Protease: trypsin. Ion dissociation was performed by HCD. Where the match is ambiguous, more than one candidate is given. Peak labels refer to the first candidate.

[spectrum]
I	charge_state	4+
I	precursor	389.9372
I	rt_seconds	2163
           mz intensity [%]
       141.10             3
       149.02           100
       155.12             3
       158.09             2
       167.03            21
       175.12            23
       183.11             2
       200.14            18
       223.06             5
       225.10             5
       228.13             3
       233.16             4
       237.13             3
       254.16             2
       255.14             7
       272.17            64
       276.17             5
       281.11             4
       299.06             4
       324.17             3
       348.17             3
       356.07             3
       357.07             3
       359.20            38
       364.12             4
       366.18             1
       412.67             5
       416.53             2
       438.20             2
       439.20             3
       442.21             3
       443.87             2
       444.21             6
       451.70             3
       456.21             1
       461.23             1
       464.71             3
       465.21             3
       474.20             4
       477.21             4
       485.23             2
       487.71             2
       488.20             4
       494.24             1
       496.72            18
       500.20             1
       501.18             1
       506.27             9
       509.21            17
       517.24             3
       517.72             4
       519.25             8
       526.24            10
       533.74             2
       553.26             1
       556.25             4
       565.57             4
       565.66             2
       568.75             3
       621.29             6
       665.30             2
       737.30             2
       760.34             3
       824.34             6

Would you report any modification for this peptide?
Yes, this peptide has oxidation on M8.

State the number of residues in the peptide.
13 residues long.

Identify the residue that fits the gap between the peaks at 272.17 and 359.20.
The two peaks differ by 87.03; this matches serine (S), residue mass 87.03.

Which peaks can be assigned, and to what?
272.17 -> y2, 359.20 -> y3, 175.12 -> y1, 200.14 -> a2, 526.24 -> b9^2, 506.27 -> y4, 255.14 -> y2-NH3, 621.29 -> y5, 517.72 -> b9-NH3^2, 364.12 -> TM(+15.99)D internal, 324.17 -> SHV internal, 228.13 -> b2, 158.09 -> y1-NH3, 443.87 -> y11^3, 254.16 -> y2-H2O, 665.30 -> y11^2, 461.23 -> SHVH internal, 553.26 -> y9^2, 501.18 -> HTM(+15.99)D internal

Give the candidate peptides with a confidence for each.
NISHVHTM(+15.99)DFSPR [near certain]

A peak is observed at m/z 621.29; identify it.
Identity of m/z 621.29: y5 - the last 5 residues (DFSPR), charge 1+.

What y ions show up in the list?
y1, y2, y3, y4, y5, y9 and y11.

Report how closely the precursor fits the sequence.
Calculation gives m/z 389.9373, hence an error of -0.3 ppm.